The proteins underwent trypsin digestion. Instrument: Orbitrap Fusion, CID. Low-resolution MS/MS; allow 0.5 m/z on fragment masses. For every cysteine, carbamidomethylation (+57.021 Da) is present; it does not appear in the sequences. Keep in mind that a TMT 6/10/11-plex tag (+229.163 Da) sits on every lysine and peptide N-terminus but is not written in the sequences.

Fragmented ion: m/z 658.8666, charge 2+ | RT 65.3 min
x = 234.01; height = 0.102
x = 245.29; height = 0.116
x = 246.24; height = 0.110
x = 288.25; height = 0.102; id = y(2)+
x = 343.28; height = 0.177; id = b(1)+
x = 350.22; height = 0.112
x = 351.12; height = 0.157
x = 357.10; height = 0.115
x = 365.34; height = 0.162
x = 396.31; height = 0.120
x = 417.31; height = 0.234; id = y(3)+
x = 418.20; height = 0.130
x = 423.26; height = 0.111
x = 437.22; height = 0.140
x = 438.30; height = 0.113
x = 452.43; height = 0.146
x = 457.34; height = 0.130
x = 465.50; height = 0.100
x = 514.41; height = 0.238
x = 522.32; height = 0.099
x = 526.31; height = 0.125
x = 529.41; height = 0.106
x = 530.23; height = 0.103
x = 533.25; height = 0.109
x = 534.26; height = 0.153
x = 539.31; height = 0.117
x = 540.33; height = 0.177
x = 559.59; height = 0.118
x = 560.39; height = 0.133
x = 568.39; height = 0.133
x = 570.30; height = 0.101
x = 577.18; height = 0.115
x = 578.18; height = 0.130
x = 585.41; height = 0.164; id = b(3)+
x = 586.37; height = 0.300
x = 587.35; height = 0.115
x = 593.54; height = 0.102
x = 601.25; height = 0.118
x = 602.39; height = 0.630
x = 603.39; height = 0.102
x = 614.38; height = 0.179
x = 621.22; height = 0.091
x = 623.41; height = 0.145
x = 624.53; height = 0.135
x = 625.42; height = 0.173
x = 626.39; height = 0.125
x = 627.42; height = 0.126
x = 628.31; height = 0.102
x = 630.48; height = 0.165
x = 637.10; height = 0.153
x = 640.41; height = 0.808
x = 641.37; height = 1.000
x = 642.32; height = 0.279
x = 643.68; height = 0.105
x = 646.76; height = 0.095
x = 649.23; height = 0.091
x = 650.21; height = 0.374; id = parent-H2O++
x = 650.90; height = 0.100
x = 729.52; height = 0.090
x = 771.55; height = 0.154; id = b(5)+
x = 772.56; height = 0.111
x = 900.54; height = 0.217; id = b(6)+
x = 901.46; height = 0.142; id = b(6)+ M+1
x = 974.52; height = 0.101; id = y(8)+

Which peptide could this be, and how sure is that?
{"LLEGEEERL": "high"}

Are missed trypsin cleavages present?
1; cleavage was missed after R8.